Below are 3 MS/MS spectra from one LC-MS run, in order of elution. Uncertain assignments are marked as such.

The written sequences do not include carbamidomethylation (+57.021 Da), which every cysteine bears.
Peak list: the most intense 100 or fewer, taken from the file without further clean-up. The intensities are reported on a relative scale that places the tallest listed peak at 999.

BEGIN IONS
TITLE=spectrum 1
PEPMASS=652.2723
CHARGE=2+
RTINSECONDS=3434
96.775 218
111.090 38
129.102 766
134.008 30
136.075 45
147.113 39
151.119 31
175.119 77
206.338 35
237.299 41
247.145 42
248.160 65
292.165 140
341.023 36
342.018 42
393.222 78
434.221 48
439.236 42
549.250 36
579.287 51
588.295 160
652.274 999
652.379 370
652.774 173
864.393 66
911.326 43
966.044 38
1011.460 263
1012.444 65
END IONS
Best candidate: unassigned

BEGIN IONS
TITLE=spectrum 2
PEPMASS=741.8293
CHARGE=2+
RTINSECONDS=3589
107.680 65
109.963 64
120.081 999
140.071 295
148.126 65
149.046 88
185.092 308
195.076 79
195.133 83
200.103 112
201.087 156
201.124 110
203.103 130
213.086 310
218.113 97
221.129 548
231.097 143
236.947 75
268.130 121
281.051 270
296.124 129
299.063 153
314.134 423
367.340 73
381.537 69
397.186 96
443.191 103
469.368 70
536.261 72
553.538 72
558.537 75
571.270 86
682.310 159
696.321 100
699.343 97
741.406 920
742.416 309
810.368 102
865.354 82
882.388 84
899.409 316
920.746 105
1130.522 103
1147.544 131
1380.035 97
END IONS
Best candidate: unknown

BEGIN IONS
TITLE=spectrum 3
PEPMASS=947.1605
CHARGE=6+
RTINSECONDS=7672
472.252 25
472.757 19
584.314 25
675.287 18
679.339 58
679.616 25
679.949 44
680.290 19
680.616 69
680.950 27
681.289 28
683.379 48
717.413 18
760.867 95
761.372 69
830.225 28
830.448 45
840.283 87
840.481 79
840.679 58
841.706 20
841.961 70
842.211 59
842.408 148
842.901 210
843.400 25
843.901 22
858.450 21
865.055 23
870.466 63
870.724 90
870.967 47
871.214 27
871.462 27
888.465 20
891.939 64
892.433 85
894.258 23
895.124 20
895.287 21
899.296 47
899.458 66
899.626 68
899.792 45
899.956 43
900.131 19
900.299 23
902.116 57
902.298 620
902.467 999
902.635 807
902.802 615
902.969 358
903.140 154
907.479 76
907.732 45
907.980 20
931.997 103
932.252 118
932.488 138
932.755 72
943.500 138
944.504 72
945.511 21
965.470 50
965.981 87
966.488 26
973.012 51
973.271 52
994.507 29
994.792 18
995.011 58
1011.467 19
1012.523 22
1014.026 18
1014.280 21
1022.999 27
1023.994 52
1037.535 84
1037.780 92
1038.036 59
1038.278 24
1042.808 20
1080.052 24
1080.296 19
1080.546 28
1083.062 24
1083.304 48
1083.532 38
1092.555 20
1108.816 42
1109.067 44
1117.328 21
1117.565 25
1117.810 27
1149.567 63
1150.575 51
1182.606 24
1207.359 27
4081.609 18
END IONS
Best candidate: no confident match

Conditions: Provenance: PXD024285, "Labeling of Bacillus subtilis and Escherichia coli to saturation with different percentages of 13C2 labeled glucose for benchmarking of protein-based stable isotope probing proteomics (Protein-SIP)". The study's record names Escherichia coli and Bacillus subtilis subsp. subtilis 6051-HGW. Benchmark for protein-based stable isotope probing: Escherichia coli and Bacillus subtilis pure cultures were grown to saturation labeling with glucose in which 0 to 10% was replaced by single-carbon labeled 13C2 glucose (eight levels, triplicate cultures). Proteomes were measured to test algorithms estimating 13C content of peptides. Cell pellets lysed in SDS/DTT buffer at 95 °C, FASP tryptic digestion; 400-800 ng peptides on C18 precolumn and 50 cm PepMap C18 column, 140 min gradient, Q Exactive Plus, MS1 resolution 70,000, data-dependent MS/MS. Sample conditions: strain: K12; material: cells; medium: M9 minimal medium with glucose; treatment: glucose-2-13C labeling; dose: 0% 13C2 glucose (natural abundance). Digestion was done with trypsin. Setup: Q Exactive Plus, HCD.